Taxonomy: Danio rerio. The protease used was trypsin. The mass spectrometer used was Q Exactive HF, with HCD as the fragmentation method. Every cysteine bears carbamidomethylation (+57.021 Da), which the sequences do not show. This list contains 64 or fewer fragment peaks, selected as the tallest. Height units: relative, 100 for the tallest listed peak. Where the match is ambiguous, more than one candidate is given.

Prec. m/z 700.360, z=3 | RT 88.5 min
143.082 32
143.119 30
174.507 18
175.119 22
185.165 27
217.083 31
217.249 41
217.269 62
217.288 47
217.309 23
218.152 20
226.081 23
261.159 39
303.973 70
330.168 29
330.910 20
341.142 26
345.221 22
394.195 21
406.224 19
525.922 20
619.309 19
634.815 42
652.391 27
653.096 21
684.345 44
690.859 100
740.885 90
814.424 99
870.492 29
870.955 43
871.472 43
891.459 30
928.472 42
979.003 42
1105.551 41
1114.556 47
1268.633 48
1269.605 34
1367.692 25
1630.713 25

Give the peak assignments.
218.15 (y2 +AK); 891.46 (y8); 1105.55 (y10 +VD); 1268.63 (y11 +Y); 634.82 (y11++); 1367.69 (y12 +V); 684.35 (y12++); 740.89 (y13++ +L); 814.42 (y14++ +F); 870.96 (y15++ +L); 928.47 (y16++ +D); 979.00 (y17++ +T); 143.08 (b2 +AA); 619.31 (b6); 330.17 (y3-NH3); 341.14 (b4-H2O); 217.08 (internal TD); 261.16 (internal LF)

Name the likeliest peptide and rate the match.
AATDLFLVYVDTGRTEEAK
Chance of being right: 0.99
Close rivals: none

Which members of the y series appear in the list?
y2, y8, y10, y11, y12, y13, y14, y15, y16 and y17.